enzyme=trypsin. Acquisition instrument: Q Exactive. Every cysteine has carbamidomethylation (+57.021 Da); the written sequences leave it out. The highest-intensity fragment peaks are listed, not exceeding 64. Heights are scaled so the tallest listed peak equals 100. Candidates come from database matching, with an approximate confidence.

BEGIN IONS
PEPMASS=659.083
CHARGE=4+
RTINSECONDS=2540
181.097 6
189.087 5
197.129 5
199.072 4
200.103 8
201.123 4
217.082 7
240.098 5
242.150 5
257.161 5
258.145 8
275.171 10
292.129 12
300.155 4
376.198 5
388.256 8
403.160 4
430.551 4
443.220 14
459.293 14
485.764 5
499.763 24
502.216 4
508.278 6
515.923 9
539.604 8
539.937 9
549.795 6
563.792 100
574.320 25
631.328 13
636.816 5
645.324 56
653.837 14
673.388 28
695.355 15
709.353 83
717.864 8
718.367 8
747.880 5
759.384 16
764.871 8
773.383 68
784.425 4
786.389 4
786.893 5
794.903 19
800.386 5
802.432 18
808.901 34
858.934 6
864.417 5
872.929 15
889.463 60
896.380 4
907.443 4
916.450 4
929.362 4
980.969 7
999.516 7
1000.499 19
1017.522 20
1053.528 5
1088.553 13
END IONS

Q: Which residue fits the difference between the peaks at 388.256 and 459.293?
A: The gap comes to 71.037. The residue that fits is alanine (A), residue mass 71.037.

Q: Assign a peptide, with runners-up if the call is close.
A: RREEWQIQYQQAQSEVDALQK
Conf.: 99%

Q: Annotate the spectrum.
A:
189.087: int(SE-CO)
199.072: int(SE-H2O)
200.103: int(QA)
217.082: int(SE)
242.150: int(QI)
257.161: y2-H2O
258.145: y2-NH3
275.171: y2
292.129: int(QY)
300.155: int(DAL)
376.198: b8^3
388.256: y3
430.551: b9^3
443.220: b6^2
459.293: y4
499.763: b7^2
515.923: b11^3
539.604: b12^3
539.937: b12^3 iso1
563.792: b8^2
574.320: y5
636.816: b9-NH3^2
645.324: b9^2
673.388: y6
709.353: b10^2
764.871: b11-NH3^2
773.383: b11^2
784.425: y7-H2O
800.386: b12-NH3^2
802.432: y7
808.901: b12^2
864.417: b13-NH3^2
872.929: b13^2
889.463: y8
907.443: b14-H2O^2
916.450: b14^2
980.969: b15^2
999.516: y9-H2O
1000.499: y9-NH3
1017.522: y9
1088.553: y10

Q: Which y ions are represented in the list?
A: y2, y3, y4, y5, y6, y7, y8, y9 and y10.

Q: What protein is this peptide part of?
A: Insecticidal toxin complex protein TccB (GPY51_13265, A0A6L9JTC1), residues 1223 to 1243.